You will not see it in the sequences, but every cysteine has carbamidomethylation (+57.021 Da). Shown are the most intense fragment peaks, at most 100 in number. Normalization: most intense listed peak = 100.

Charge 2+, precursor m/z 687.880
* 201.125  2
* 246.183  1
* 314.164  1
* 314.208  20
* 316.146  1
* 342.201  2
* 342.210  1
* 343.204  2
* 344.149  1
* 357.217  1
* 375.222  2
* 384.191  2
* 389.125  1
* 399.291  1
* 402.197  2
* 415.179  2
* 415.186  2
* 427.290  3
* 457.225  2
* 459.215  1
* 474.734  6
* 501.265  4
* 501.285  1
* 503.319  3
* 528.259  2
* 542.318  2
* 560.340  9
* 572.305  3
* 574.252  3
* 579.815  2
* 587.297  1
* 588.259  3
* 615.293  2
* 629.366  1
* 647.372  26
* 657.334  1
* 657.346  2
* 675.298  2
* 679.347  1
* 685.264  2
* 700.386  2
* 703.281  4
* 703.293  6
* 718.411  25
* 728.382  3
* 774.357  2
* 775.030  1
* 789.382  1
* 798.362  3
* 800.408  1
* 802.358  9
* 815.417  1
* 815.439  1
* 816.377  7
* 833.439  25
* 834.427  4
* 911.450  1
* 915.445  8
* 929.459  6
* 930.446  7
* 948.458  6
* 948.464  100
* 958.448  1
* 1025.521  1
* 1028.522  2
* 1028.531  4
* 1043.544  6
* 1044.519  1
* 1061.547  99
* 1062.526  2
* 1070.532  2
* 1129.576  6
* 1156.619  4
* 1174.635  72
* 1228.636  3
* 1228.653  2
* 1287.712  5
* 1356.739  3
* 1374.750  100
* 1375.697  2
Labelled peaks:
y(2) 246.183
y(3) 375.222
y(4) 503.319
y(5) 560.340
y(6) 647.372
y(7) 718.411
y(8) 833.439
y(9) 948.464
y(9) 2+ 474.734
y(10) 1061.547
y(11) 1174.635
y(12) 1287.712
b(2) 201.125
b(3) 314.208
b(4) 427.290
b(5) 542.318
b(6) 657.346
b(7) 728.382
b(8) 815.417
b(11) 1129.576
b(12) 1228.636
y(6)-H2O 629.366
y(9)-H2O 930.446
y(10)-H2O 1043.544
y(10)-NH3 1044.519
y(11)-H2O 1156.619
a(7) 700.386
parent 1374.750
int(IIN[+0.9840]) 342.201
int(SGKQ[+0.9840]) 402.197
Proposed peptide: SIIIN[+0.9840]DASGKQ[+0.9840]VK
P(correct): 99%
PTMs: deamidation on N5 and deamidation on Q11
Elemental formula: C59H103N15O22
Calculated mass: 1373.7402 Da
Intensity explained: 81%
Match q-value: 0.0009
Organism: Chryseobacterium nematophagum
Order not fixed by the main ion series: none

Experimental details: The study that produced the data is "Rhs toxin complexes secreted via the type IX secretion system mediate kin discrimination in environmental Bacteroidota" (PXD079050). Sample source (organism): Chryseobacterium nematophagum. The sample: material: culture supernatant (secreted proteins); genotype: wild type; time: overnight culture; extract: TCA precipitation. Protein cleavage by trypsin. Mass spectrometer used: timsTOF HT.